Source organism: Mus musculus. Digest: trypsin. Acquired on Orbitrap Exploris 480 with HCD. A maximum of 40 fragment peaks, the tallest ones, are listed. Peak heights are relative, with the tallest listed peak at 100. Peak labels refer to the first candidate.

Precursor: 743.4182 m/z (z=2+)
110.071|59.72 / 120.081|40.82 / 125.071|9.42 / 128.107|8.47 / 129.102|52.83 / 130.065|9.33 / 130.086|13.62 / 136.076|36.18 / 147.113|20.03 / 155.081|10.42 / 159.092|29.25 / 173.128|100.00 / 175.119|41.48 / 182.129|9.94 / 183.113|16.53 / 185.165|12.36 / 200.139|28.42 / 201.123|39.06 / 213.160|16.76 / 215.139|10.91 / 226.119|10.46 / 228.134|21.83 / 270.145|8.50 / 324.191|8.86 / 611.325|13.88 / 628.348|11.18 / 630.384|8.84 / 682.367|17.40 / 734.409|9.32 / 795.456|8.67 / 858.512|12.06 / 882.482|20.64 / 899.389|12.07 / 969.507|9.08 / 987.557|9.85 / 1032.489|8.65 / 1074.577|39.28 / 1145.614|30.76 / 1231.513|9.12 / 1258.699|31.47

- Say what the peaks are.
  175.119 = y1 +R, 858.512 = y8, 1074.577 = y10 +SE, 1145.614 = y11 +A, 1258.699 = y12 +L, 228.134 = b2 +QV, 324.191 = b3-NH3, 200.139 = a2, 734.409 = precursor-H2O^2

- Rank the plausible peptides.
  QVLASEEVTALLGR (near certain)

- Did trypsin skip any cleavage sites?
  Missed cleavages: none.